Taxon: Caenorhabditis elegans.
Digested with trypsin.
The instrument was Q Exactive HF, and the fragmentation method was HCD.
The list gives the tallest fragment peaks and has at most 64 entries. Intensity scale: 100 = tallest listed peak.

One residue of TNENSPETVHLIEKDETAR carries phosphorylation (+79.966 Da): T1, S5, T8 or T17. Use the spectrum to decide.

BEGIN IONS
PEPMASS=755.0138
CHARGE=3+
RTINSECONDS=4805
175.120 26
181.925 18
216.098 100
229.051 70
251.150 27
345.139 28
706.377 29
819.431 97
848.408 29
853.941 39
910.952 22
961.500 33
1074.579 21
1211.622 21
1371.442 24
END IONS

Take y_12^2 at 706.377 and y_14^2 at 819.431: this evidence fits S5 and not T8. b_2 at 216.098 and b_3 at 345.139 can be explained by S5 but not by T1. S5 fits y_14^2 at 819.431, y_7 at 848.408 and y_8 at 961.500; the alternative, T17, fails to. The site is S5, and the peptide is written TNENS(+79.97)PETVHLIEKDETAR.

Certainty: 99%
Explained peaks:
| m/z | ion |
|---|---|
| 216.098 | b_2 |
| 819.431 | y_14^2 |
| 853.941 | y_15-H3PO4^2 |
| 961.500 | y_8 |
| 848.408 | y_7 |
| 706.377 | y_12^2 |
| 345.139 | b_3 |
| 251.150 | HL internal |
| 175.120 | y_1 |
| 910.952 | y_16-H3PO4^2 |
| 1074.579 | y_9 |
| 1211.622 | y_10 |